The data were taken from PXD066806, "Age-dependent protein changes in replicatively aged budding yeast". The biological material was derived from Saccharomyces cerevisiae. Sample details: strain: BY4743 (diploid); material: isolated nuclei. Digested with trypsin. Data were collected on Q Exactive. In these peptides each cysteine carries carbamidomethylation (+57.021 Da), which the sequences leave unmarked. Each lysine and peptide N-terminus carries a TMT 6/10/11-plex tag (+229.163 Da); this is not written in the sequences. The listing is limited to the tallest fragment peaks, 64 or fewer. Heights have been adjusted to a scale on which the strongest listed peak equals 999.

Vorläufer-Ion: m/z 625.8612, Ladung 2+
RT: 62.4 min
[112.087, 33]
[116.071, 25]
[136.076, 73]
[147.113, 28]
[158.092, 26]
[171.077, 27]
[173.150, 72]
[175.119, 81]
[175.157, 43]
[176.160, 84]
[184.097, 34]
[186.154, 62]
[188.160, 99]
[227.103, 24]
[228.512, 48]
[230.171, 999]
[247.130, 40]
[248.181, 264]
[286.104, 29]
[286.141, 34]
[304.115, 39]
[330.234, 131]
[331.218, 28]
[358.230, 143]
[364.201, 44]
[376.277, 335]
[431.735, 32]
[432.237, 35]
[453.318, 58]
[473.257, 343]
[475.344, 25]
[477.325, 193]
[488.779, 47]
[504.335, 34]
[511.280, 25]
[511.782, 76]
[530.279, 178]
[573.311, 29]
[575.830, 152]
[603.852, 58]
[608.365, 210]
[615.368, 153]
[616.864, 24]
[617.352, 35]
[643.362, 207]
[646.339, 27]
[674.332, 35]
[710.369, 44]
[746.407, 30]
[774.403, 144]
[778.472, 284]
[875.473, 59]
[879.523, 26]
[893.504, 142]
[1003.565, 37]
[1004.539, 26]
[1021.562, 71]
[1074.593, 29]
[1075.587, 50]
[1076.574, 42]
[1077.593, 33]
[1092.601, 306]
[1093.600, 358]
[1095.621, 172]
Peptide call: QDLGMTK
Conf.: 0.75
Other possibilities: QDGLMTK - 0.10
Observed mass: 1249.708 Da
Peak identities, assuming the first:
- tag ion, 230.171
- int(DLG), 286.141
- a1, 330.234
- b1, 358.230
- y1, 376.277
- b2, 473.257
- y2, 477.325
- y3, 608.365
- a4, 615.368
- precursor-H2O^2+, 616.864
- precursor-NH3^2+, 617.352
- b4, 643.362
- a5, 746.407
- b5, 774.403
- y5, 778.472
- y6, 893.504